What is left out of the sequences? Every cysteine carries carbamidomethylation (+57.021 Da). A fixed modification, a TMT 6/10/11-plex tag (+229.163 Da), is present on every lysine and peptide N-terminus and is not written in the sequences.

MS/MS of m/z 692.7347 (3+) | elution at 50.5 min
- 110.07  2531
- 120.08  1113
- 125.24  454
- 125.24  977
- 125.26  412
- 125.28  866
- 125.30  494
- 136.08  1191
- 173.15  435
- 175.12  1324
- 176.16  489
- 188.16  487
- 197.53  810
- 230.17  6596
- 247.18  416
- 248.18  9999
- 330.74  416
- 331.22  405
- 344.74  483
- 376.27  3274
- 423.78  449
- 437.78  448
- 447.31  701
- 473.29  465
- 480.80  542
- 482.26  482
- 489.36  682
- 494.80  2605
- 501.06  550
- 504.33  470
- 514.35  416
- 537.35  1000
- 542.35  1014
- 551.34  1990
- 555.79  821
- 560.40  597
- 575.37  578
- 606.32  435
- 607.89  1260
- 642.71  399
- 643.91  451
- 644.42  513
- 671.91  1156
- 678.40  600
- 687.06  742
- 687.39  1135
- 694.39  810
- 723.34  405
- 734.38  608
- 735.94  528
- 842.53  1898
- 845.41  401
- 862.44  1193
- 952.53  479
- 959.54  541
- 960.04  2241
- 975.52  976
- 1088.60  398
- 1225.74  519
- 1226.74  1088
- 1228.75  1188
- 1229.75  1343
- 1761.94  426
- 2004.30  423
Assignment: TKWNLLQQQTTTR [secure]
Mods: only the fixed ones
Precursor error: -3.4 ppm
Share of listed intensity explained: 33%
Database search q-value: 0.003
Neutral mass: 2075.182 Da
Termini: one end was not made by the enzyme
Order not fixed by the main ion series: Q9-T12
Peak assignments: 175.12 -> y1 | 606.32 -> y5 | 734.38 -> y6 | 862.44 -> y7 | 975.52 -> y8 | 1088.60 -> y9 | 331.22 -> b1 | 344.74 -> b2^2 | 437.78 -> b3^2 | 494.80 -> b4^2 | 551.34 -> b5^2 | 607.89 -> b6^2 | 671.91 -> b7^2 | 735.94 -> b8^2 | 845.41 -> y7-NH3 | 687.06 -> precursor-NH3^3 | 230.17 -> whole tag | 687.39 -> precursor-NH3^3 13C

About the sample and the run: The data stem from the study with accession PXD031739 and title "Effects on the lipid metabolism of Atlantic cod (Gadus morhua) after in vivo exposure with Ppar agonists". The sample under study is from Gadus morhua. The sample: material: liver. The digestion used trypsin. Spectra were recorded on Q Exactive using HCD fragmentation.